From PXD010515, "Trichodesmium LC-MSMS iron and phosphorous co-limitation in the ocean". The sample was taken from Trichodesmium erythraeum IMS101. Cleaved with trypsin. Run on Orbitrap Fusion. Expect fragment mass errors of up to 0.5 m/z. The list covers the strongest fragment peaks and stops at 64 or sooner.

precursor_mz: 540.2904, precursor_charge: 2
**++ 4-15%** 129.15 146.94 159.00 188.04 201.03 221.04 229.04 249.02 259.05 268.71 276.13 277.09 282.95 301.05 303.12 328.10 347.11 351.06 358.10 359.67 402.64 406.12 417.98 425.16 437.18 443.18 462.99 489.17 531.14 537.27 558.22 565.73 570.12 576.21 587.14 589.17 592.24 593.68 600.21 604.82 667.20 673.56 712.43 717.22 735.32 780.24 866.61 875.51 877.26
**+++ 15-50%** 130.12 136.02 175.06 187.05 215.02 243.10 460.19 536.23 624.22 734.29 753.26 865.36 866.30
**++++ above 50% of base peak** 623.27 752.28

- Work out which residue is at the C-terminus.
  That is arginine (R).

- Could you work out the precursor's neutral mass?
  It is 1078.566 Da, since (m/z − 1.00728) × 2 gives that value.

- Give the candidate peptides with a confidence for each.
  DVIEYIATR
ID confidence: high, 99%

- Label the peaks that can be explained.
  - Imm-Y, 136.02
- y1, 175.06
- a2, 187.05
- b2, 215.02
- y2-NH3, 259.05
- y2, 276.13
- b3, 328.10
- y3, 347.11
- y4-NH3, 443.18
- y4, 460.19
- a5, 592.24
- y5, 623.27
- y5 isotope, 624.22
- y6-H2O, 734.29
- y6, 752.28
- y6 isotope, 753.26
- y7, 865.36
- y7 isotope, 866.30

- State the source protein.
  Chromosomal replication initiator protein DnaA (dnaA, Q11AE3), residues 307 to 315.